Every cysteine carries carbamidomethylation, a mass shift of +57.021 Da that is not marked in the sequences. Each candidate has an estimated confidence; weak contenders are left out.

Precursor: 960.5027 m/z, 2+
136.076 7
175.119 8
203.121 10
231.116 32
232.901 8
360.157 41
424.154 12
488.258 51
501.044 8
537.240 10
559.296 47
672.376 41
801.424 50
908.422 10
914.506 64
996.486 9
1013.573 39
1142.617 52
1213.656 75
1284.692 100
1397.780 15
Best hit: VMEYLAAEVLELAGNAAR
Chance of being right: 0.99
Modified residues: none; Calculated monoisotopic mass: 1918.9822 Da; Precursor mass error: +4.5 ppm; Matched intensity: 95%; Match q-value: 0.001; Precursor neutral mass: 1918.991 Da
Explained peaks: 136.076 [immonium Y] | 175.119 [y1] | 203.121 [a2] | 231.116 [b2] | 360.157 [b3] | 424.154 [internal-MEY] | 488.258 [y5] | 537.240 [internal-MEYL] | 559.296 [y6] | 672.376 [y7] | 801.424 [y8] | 914.506 [y9] | 1013.573 [y10] | 1142.617 [y11] | 1213.656 [y12] | 1284.692 [y13] | 1397.780 [y14]

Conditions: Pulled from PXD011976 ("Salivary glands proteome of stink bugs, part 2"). organism=Nezara viridula. The sample: material: salivary glands; sex and stage: mature female; extract: soluble protein extract, trypsin digest. Protein digestion was performed with trypsin. These spectra were measured on Q Exactive Plus.